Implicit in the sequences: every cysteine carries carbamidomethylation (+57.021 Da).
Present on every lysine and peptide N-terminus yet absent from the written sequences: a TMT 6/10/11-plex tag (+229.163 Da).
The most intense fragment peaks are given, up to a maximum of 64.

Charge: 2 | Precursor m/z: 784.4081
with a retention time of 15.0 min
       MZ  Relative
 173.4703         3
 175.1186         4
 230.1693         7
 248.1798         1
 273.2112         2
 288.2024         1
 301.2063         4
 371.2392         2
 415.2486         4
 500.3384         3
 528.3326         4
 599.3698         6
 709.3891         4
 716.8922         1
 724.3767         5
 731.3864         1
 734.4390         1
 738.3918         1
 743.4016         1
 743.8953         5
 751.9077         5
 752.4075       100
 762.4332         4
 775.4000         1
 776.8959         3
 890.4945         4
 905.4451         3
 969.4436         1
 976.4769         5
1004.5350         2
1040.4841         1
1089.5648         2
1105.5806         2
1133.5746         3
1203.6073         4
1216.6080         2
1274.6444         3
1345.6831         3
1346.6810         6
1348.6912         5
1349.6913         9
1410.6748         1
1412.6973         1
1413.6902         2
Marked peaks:
- 175.1186: y1
- 230.1693: whole tag
- 273.2112: a1
- 288.2024: y2
- 301.2063: b1
- 371.2392: y3-64
- 415.2486: b2
- 500.3384: a3
- 528.3326: b3
- 599.3698: b4
- 734.4390: a5
- 752.4075: p-64^2
- 762.4332: b5
- 775.4000: p-18^2
- 890.4945: b6
- 905.4451: y7-64
- 969.4436: y7
- 976.4769: y8-64
- 1004.5350: b7
- 1040.4841: y8
- 1089.5648: y9-64
- 1105.5806: a8
- 1133.5746: b8
- 1203.6073: y10-64
- 1216.6080: b9-64
Ranking:
- ANIAYQNEM[Oxidation]IR [99%]
PTMs: oxidation on M9; Formula: C64[13C]4H111N18[15N]O21S; Calculated mass: 1566.8027 Da; Precursor mass error: -0.7 ppm; Share of listed intensity explained: 74%; Protein match: Eukaryotic translation initiation factor 3 subunit H (CTHT_0031570, G0S4M8); Species: Chaetomium thermophilum; Residues whose order the peaks leave open: none

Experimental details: The analysed material came from Thermochaetoides thermophila. Experimental condition: strain: CGMCC 3.17990; material: mycelium; medium: CCM medium; time: 3 days growth; temperature: 30, 50 and 55 °C mixed in one TMT set; fraction: 1. Proteins were cut into peptides with trypsin. Instrument: Q Exactive Plus (fragmentation by HCD).